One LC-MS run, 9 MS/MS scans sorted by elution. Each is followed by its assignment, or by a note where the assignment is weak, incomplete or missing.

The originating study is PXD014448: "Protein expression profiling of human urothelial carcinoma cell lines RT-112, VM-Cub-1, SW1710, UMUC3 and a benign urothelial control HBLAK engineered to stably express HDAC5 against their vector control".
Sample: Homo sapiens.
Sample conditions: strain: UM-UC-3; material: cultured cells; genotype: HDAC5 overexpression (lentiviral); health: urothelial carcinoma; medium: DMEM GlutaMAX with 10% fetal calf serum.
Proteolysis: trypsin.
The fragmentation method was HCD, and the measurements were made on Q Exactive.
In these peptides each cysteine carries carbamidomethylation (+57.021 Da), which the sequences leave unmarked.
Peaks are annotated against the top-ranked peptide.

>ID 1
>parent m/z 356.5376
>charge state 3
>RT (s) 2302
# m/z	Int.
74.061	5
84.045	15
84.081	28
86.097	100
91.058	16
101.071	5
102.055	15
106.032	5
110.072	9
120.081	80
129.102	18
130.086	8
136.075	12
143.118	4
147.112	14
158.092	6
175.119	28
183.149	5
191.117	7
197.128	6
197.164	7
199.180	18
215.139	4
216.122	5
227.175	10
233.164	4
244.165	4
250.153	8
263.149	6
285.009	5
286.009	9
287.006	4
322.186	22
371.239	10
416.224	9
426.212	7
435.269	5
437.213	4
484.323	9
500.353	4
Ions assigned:
y_1 +R: 175.119
y_2 +F: 322.186
y_3 +D: 437.213
y_1-NH3: 158.092
b_4-H2O: 484.323
internal-IL-CO: 199.180
internal-IL: 227.175
Imm-E-H2O: 84.045
Imm-K-NH3: 84.081
Imm-L/I: 86.097
Imm-E: 102.055
Imm-F: 120.081
Top hit: KILFEDFR
Reliability: 0.75
Also possible: something unlisted (confidence 0.25)

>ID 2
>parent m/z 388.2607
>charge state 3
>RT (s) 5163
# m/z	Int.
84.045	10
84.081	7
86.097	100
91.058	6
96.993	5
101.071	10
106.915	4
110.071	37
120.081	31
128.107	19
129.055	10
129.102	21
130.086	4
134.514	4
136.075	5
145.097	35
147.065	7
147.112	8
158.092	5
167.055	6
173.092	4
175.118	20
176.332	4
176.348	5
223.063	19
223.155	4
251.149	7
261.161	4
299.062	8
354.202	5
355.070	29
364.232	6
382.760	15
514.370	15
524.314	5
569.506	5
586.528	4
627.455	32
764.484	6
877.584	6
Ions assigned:
y_1 +R: 175.118
y_4 +LLL: 514.370
y_5 +L: 627.455
y_6++ +H: 382.760
b_2 +TA: 173.092
y_1-NH3: 158.092
a_2: 145.097
internal-LH-CO: 223.155
internal-LH: 251.149
internal-LLH: 364.232
Imm-L/I: 86.097
Imm-H: 110.071
Top hit: TALLHLLLLR
Reliability: 0.99
Calculated mass: 1161.7598 Da

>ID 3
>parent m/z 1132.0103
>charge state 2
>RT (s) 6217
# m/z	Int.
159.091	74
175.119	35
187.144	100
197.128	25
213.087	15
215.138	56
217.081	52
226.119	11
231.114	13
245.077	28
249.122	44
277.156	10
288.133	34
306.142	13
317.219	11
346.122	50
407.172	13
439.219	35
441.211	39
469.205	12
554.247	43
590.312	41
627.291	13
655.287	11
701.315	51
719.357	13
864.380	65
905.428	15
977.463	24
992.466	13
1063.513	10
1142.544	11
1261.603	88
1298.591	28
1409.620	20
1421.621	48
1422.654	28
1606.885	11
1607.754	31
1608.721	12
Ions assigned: no ion series assigned
Top hit: not identified

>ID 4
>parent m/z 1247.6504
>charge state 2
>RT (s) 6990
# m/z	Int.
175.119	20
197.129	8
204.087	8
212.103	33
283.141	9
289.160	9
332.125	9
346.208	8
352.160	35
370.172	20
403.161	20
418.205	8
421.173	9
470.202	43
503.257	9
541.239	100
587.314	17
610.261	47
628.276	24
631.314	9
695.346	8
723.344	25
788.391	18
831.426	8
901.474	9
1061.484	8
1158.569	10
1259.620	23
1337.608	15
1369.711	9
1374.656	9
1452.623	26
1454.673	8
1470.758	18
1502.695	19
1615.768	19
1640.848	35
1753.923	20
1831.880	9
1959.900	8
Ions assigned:
y_3 +AQK: 346.208
y_13: 1369.711
y_14 +T: 1470.758
y_16 +GL: 1640.848
y_17 +I: 1753.923
b_4: 470.202
b_5 +A: 541.239
b_6 +S: 628.276
b_6-H2O: 610.261
b_7-H2O: 723.344
b_18-H2O++: 901.474
internal-PN: 212.103
internal-PNA: 283.141
internal-PNAS: 370.172
Top hit: (-17.03)-QFPNASLIGLTATATNHVLTDAQK
Reliability: 0.90
Calculated mass: 2493.2864 Da

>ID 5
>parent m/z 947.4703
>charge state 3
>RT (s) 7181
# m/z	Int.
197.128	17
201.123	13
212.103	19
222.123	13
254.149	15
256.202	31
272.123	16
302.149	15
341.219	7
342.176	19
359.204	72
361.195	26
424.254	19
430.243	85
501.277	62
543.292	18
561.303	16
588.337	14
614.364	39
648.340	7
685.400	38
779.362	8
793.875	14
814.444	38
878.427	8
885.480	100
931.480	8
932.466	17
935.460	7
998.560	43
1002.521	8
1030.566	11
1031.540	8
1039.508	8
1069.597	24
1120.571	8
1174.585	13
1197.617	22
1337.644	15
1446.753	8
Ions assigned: no ion series assigned
Top hit: none found

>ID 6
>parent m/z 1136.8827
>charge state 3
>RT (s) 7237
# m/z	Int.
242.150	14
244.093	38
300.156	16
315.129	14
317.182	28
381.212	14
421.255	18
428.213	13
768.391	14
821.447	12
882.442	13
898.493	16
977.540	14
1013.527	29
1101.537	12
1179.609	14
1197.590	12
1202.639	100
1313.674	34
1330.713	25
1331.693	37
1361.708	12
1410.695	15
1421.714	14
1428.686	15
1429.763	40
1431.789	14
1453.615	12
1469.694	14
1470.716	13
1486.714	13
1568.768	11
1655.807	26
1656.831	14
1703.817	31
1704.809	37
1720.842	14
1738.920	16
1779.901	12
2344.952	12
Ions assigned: no ion series assigned
Top hit: no confident match

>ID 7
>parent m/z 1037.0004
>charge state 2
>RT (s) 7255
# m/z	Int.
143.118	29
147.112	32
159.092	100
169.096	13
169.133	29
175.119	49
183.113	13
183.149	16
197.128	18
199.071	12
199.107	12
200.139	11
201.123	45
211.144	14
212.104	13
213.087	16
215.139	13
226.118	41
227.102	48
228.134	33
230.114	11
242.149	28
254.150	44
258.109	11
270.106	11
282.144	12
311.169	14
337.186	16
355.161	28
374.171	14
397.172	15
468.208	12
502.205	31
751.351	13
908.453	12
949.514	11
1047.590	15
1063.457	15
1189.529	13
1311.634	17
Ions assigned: no ion series assigned
Top hit: unidentified

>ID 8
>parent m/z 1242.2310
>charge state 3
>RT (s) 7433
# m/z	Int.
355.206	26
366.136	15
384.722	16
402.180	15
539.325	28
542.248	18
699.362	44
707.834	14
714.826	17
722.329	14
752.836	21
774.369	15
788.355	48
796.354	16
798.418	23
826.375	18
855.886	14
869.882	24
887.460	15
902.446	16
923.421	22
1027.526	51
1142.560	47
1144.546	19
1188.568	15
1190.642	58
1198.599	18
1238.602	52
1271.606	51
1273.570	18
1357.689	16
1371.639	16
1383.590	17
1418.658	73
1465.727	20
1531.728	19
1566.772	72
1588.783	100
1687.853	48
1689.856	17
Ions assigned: no ion series assigned
Top hit: unidentified

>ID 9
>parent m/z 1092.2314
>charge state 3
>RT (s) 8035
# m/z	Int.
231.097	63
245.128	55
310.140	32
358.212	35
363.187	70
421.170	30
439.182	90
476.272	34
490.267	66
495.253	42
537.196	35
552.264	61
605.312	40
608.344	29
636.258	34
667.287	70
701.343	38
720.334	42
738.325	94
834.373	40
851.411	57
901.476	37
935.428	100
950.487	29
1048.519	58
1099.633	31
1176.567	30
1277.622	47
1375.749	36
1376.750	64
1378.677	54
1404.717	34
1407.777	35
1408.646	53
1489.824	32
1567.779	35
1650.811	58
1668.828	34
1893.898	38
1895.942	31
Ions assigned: no ion series assigned
Top hit: no confident match